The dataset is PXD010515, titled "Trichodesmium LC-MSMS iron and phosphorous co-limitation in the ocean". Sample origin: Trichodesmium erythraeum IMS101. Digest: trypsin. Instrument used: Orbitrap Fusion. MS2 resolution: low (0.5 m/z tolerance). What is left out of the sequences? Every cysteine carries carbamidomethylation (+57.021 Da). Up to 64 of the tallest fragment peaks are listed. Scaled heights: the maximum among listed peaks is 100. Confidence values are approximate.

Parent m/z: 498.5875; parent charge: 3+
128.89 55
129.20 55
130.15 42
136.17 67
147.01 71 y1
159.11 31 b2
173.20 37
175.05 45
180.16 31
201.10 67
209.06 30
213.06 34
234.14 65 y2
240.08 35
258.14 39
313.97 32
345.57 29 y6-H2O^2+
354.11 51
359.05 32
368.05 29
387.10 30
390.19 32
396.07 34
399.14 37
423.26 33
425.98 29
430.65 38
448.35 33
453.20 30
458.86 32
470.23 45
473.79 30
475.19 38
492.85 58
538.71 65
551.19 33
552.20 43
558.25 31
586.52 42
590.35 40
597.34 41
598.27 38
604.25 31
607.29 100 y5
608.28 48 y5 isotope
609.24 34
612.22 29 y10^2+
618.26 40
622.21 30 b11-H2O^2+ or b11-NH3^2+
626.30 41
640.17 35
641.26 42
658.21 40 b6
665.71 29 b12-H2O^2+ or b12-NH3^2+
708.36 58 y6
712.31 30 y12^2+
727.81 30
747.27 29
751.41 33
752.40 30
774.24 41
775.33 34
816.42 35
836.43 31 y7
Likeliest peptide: ASLEQEKTPFESK
ID confidence: 0.99
Modifications: none; Monoisotopic mass: 1492.7409 Da; Mass error: -0.2 ppm; Bond coverage: 8 of 12; From protein: DNA topoisomerase 1 (topA, Q11AC4); Species: Trichodesmium erythraeum; Residues the ladder does not order: E4-E6, P9-E11